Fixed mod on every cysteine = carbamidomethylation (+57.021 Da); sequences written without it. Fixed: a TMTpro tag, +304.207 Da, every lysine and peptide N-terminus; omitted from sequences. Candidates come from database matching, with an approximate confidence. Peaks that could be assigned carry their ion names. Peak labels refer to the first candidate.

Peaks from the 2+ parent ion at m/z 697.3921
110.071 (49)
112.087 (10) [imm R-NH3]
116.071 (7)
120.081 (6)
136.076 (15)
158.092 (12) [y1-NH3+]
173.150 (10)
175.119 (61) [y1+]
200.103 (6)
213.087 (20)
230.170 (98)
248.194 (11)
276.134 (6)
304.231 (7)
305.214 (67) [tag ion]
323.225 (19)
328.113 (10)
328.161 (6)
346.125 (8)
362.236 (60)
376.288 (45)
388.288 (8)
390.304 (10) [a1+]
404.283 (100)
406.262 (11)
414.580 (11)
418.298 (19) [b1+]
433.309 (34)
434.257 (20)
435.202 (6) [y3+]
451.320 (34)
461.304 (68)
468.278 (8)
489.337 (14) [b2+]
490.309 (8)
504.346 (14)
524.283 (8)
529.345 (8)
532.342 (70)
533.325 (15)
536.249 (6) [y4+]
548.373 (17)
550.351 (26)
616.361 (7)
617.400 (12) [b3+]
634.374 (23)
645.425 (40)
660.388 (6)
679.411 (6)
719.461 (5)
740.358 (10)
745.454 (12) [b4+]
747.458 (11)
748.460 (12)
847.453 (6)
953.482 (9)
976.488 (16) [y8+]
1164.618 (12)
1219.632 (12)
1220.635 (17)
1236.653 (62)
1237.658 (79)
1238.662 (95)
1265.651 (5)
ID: LAQQLTMER
Reliability: 90%
Modifications: only the fixed ones; Molecular formula: C53[13C]7H105N15[15N]2O18S; Share of listed intensity explained: 16%; Organism: Homo sapiens; Observed mass: 1392.770 Da; Stretches of unproven order: M7-E8

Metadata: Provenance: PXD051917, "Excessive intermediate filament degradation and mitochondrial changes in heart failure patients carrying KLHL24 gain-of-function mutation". Material from Homo sapiens was analysed. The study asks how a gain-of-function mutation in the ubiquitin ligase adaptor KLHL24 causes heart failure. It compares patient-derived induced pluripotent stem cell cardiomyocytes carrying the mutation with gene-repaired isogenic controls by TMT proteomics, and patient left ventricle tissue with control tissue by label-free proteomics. For digestion, trypsin was used. Fragmentation was carried out by HCD, with Orbitrap Exploris 480 as the instrument.